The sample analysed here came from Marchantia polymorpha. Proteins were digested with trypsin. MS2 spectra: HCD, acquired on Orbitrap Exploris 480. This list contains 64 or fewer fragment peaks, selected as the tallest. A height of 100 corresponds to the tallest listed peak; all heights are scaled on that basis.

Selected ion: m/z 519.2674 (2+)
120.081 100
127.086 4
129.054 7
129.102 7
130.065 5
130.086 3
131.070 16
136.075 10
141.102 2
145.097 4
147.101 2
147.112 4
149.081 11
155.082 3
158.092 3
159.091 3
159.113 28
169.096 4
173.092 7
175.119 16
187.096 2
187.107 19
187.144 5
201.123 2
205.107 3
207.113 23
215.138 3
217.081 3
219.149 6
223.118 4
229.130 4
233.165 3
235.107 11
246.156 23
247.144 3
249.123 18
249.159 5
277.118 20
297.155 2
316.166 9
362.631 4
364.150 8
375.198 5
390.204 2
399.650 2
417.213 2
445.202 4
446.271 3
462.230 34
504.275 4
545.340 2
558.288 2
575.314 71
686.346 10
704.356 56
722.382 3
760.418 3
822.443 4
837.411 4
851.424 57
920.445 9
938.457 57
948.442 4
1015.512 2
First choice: VSFELSEAR (99%)
Chemical formula: C45H72N12O16; Theoretical neutral mass: 1036.5189 Da; Bonds covered: 8 of 8; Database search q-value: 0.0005; Measured neutral mass: 1036.520 Da; Residues the ladder does not order: none
Marked peaks: {"175.119": "y1", "246.156": "y2", "375.198": "y3", "462.230": "y4", "575.314": "y5", "704.356": "y6", "851.424": "y7", "938.457": "y8", "187.107": "b2", "158.092": "y1-17", "229.130": "y2-17", "686.346": "y6-18", "417.213": "y7-18(2+)", "920.445": "y8-18", "169.096": "b2-18", "316.166": "b3-18", "558.288": "b5-18", "159.113": "a2", "201.123": "int LS", "207.113": "int SF-28", "217.081": "int SE", "235.107": "int SF", "249.123": "int FE-28", "277.118": "int FE", "364.150": "int SFE", "390.204": "int FEL", "120.081": "imm F"}